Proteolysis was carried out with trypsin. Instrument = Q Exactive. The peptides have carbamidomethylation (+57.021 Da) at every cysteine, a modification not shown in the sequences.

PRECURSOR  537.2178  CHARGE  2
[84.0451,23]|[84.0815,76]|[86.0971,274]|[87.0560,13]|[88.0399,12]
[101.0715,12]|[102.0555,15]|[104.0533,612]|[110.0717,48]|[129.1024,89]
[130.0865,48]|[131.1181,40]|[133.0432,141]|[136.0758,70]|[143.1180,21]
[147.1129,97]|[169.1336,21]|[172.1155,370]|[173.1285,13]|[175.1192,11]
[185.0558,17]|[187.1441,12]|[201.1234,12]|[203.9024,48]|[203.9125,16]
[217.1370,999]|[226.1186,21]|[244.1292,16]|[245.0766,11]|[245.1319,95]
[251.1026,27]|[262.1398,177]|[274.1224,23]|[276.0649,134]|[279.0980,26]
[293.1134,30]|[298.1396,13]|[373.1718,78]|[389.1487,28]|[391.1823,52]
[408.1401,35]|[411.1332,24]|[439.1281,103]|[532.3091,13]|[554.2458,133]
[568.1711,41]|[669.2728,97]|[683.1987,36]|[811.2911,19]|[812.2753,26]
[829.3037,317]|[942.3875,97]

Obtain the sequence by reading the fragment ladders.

In neutral form, the 2+ precursor at m/z 537.2178 has a mass of 1072.421 Da.

y ions, from the C-terminus, starting at water plus a proton (19.018):
y1 147.1129: +128.0951 = K
y2 262.1398: +115.0269 = D
y3 391.1823: +129.0425 = E
y4 554.2458: +163.0635 = Y
y5 669.2728: +115.0270 = D
y6 829.3037: +160.0309 = C(+57.02)
y7 942.3875: +113.0838 = L/I
From the end of the y ladder to the whole peptide (MH+): 131.04 = M

The match is the peptide MLCDYEDK. Its calculated mass is 1072.421 Da. Telling L from I takes more than these masses.

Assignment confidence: very high
What each peak is:
- a2, 217.1370
- Imm-M, 104.0533
- y6, 829.3037
- Imm-L/I, 86.0971
- y2, 262.1398
- Imm-C(cam), 133.0432
- internal CD, 276.0649
- y4, 554.2458
- internal CDY, 439.1281
- y1, 147.1129
- y7, 942.3875
- y5, 669.2728
- b2, 245.1319
- y1-H2O, 129.1024
- y3-H2O, 373.1718
- Imm-K-NH3, 84.0815
- Imm-Y, 136.0758
- y3, 391.1823
- y1-NH3, 130.0865
- internal CDYE, 568.1711
- internal DYE, 408.1401
- internal YE, 293.1134
- internal LCD, 389.1487
- internal DY-CO, 251.1026
- y6-NH3, 812.2753
- internal DY, 279.0980
- Imm-E-H2O, 84.0451
- internal LC, 274.1224
- y6-H2O, 811.2911
- y2-H2O, 244.1292
- Imm-E, 102.0555
- Imm-D, 88.0399
- internal ED, 245.0766